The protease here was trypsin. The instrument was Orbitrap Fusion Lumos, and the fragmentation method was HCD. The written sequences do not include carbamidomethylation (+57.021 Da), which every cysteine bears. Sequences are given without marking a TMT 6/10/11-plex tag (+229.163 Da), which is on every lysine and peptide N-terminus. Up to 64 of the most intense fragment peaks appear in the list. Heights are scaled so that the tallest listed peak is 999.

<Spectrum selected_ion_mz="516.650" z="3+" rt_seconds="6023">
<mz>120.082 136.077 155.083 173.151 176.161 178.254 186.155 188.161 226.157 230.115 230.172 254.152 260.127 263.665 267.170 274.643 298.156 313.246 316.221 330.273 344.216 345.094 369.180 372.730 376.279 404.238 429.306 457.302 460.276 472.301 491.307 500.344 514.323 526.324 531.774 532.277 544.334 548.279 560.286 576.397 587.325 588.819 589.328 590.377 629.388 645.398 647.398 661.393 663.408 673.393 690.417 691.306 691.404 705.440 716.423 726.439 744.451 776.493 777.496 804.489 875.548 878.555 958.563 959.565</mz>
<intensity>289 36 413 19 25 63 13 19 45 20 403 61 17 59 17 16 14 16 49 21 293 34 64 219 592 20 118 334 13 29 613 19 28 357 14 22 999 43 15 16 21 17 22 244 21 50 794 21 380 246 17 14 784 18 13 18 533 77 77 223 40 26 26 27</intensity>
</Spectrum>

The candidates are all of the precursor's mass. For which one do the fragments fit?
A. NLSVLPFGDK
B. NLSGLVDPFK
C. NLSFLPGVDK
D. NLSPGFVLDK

C
Totals of matched b and y ions: 5 for A, 4 for B, 12 for C and 5 for D.

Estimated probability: 99%
Identified fragments: Imm-F 120.08 | internal PG 155.08 | cleaved tag 230.17 | internal PGV 254.15 | a(1) 316.22 | b(1) 344.22 | internal PGVD 369.18 | y(5)^2 372.73 | y(1) 376.28 | a(2) 429.31 | b(2) 457.30 | y(2) 491.31 | b(3)-18 526.32 | b(3) 544.33 | y(3) 590.38 | y(4)-18 629.39 | y(4) 647.40 | a(4) 663.41 | b(4)-18 673.39 | b(4) 691.40 | y(5)-18 726.44 | y(5) 744.45 | a(5) 776.49 | a(5) iso1 777.50 | b(5) 804.49 | b(7) 958.56 | b(7) iso1 959.57